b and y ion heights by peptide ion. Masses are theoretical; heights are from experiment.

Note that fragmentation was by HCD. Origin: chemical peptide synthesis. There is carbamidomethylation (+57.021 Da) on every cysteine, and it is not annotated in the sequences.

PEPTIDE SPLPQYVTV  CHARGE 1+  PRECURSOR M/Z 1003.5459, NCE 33
185.092 [56] [b2] 219.134 [48] [y2] 298.176 [71] [b3] 395.229 [29] [b4]
481.266 [12] [y4] 523.287 [52] [b5] 686.351 [58] [b6] 706.377 [100] [y6]
785.419 [27] [b7]

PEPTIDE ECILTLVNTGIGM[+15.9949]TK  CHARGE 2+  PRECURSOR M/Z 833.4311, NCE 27
147.113 [6] [y1] 248.160 [8] [y2] 290.081 [66] [b2] 395.196 [11] [y3]
403.165 [76] [b3] 452.217 [30] [y4] 516.249 [17] [b4] 565.301 [6] [y5]
617.296 [13] [b5] 622.323 [28] [y6] 723.371 [22] [y7] 730.380 [9] [b6]
829.449 [12] [b7] 837.413 [74] [y8] 936.482 [98] [y9] 1049.566 [62] [y10]
1150.614 [100] [y11] 1263.698 [59] [y12] 1376.782 [23] [y13]

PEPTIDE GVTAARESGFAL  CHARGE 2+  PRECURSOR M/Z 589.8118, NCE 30
132.102 [66] [y1] 157.097 [25] [b2] 203.139 [88] [y2] 258.145 [18] [b3]
329.182 [4] [b4] 350.207 [5] [y3] 400.219 [4] [b5] 415.212 [3] [b9^2]
488.746 [10] [b10^2] 511.767 [1] [y10^2] 524.265 [6] [b11^2] 556.320 [7] [b6]
685.363 [7] [b7] 772.395 [12] [b8] 779.405 [10] [y7] 829.416 [40] [b9]
850.442 [27] [y8] 921.479 [26] [y9] 976.485 [100] [b10] 1022.527 [43] [y10]
1047.522 [46] [b11]

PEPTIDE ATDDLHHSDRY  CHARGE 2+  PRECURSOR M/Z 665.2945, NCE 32
173.092 [21] [b2] 338.182 [34] [y2] 403.146 [34] [b4] 407.683 [19] [y6^2]
464.225 [21] [y7^2] 521.739 [23] [y8^2] 540.241 [58] [y4] 574.758 [12] [b10^2]
579.252 [18] [y9^2] 629.776 [24] [y10^2] 653.289 [20] [b6] 677.300 [100] [y5]
814.359 [62] [y6] 927.443 [12] [y7] 1157.497 [16] [y9]

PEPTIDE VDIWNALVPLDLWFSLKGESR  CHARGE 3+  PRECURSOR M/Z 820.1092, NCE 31
175.119 [3] [y1] 215.103 [12] [b2] 262.151 [12] [y2] 328.187 [13] [b3]
391.194 [1] [y3] 448.215 [14] [y4] 462.251 [1] [y8^2] 514.266 [8] [b4]
555.291 [3] [y9^2] 576.310 [8] [y5] 611.833 [6] [y10^2] 628.309 [3] [b5]
669.346 [9] [y11^2] 689.394 [5] [y6] 699.346 [6] [b6] 725.888 [4] [y12^2]
774.414 [100] [y13^2] 776.426 [18] [y7] 812.430 [3] [b7] 823.949 [26] [y14^2]
880.491 [5] [y15^2] 916.009 [4] [y16^2] 923.495 [29] [y8] 973.031 [4] [y17^2]
1109.574 [21] [y9] 1222.658 [10] [y10] 1337.685 [9] [y11] 1450.769 [4] [y12]
1547.822 [42] [y13] 1646.890 [3] [y14]

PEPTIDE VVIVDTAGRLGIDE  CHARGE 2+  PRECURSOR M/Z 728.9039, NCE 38
148.060 [6] [y1] 199.144 [100] [b2] 263.087 [13] [y2] 312.228 [24] [b3]
411.297 [1] [b4] 546.277 [2] [y5] 702.378 [3] [y6] 759.400 [16] [y7]
830.437 [13] [y8] 911.531 [3] [b9] 931.484 [32] [y9] 1046.511 [41] [y10]
1081.636 [3] [b11] 1145.580 [30] [y11] 1258.664 [18] [y12] 1357.732 [1] [y13]

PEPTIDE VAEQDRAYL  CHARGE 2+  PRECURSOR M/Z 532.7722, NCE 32
132.102 [18] [y1] 171.113 [42] [b2] 295.165 [29] [y2] 300.155 [5] [b3]
350.175 [2] [b6^2] 385.693 [3] [b7^2] 522.303 [13] [y4] 637.330 [25] [y5]
699.342 [8] [b6] 765.389 [57] [y6] 770.379 [21] [b7] 894.432 [100] [y7]
933.442 [13] [b8] 965.469 [90] [y8]

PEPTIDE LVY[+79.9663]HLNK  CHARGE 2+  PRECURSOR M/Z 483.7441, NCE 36
147.113 [39] [y1] 213.160 [32] [b2] 256.153 [2] [y4^2] 261.156 [45] [y2]
297.128 [2] [b4^2] 374.240 [31] [y3] 377.668 [20] [y5^2] 427.202 [34] [y6^2]
456.189 [27] [b3] 511.299 [39] [y4] 593.248 [55] [b4] 706.332 [13] [b5]
754.328 [100] [y5] 820.375 [5] [b6] 853.397 [45] [y6]

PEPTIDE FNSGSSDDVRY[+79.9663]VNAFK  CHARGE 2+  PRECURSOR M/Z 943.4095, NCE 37
147.113 [82] [y1] 262.119 [98] [b2] 294.181 [100] [y2] 349.151 [18] [b3]
365.218 [42] [y3] 406.172 [3] [b4] 479.261 [30] [y4] 493.204 [2] [b5]
538.768 [13] [y8^2] 578.330 [8] [y5] 596.282 [7] [y9^2] 654.748 [11] [b11^2]
697.311 [5] [y11^2] 704.282 [3] [b12^2] 740.827 [7] [y12^2] 761.304 [6] [b13^2]
769.338 [8] [y13^2] 796.823 [4] [b14^2] 810.290 [4] [b8] 812.854 [14] [y14^2]
821.359 [10] [y6] 869.875 [5] [y15^2] 977.460 [9] [y7] 1065.460 [11] [b10]
1076.529 [37] [y8] 1191.556 [19] [y9] 1306.583 [9] [y10] 1308.489 [7] [b11]
1393.615 [11] [y11] 1407.558 [4] [b12] 1480.647 [6] [y12] 1521.601 [10] [b13]
1537.668 [9] [y13] 1592.638 [8] [b14] 1624.700 [8] [y14]

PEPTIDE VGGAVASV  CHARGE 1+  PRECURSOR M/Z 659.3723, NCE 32
157.097 [2] [b2] 205.118 [12] [y2] 214.119 [15] [b3] 276.155 [4] [y3]
285.156 [100] [b4] 375.224 [3] [y4] 384.224 [22] [b5] 455.261 [12] [b6]
542.293 [5] [b7] 560.304 [2] [y7]

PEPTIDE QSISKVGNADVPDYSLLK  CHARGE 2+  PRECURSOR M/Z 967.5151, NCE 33
147.113 [13] [y1] 216.098 [18] [b2] 260.197 [25] [y2] 329.182 [13] [b3]
373.281 [9] [y3] 416.214 [9] [b4] 460.313 [19] [y4] 544.309 [9] [b5]
623.376 [36] [y5] 643.377 [17] [b6] 700.399 [3] [b7] 759.912 [8] [y14^2]
781.378 [2] [b15^2] 803.428 [12] [y15^2] 835.456 [100] [y7] 859.970 [3] [y16^2]
885.479 [2] [b9] 934.524 [34] [y8] 1000.506 [7] [b10] 1049.551 [17] [y9]
1099.574 [16] [b11] 1120.589 [10] [y10] 1234.631 [8] [y11] 1291.653 [57] [y12]
1390.721 [22] [y13] 1605.848 [3] [y15]